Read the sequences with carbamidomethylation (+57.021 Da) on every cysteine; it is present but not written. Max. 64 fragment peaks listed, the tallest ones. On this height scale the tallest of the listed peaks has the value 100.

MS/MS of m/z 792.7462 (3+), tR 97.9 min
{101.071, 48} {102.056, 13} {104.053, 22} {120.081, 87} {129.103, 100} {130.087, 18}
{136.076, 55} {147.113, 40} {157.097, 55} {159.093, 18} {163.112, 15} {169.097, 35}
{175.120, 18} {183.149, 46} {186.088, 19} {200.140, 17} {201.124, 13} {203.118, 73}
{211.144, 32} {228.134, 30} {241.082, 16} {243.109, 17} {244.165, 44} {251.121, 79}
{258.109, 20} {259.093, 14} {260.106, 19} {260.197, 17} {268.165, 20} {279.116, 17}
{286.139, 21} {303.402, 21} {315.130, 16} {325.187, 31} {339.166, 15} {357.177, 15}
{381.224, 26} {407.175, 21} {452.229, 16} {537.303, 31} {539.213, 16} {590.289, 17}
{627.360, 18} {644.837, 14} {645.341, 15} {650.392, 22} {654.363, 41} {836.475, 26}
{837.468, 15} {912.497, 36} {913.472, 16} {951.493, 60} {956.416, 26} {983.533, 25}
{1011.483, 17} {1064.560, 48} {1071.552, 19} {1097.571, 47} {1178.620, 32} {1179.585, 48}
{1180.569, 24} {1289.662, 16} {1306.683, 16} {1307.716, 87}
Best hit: GVEEGQEQVIPINAGDLFVHPK
Confidence: secure, 99%
Molecular formula: C106H166N28O34; Calculated mass: 2375.2121 Da; Mass error: +2.0 ppm; Backbone bonds with an ion: 10 of 21; Protein: Chymotrypsin-like elastase family member 3B (Cela3b, Q9CQ52)
Peak identities:
101.071,immonium Q
102.056,immonium E
120.081,immonium F
129.103,a2
130.087,y1-NH3
147.113,y1
157.097,b2
243.109,int(NAG)
244.165,y2
286.139,b3
315.130,int(EGQ)
325.187,int(PIN)
339.166,int(EQV-H2O)
357.177,int(EQV)
381.224,y3
627.360,y5
654.363,y12^2
837.468,y7-H2O
912.497,y8
983.533,y9
1097.571,y10
1307.716,y12

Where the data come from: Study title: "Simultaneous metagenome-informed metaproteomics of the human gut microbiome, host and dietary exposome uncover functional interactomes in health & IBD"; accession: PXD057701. The study covers Homo sapiens and Mus musculus. The peptides come from proteins digested with trypsin. The experiment used HCD for fragmentation.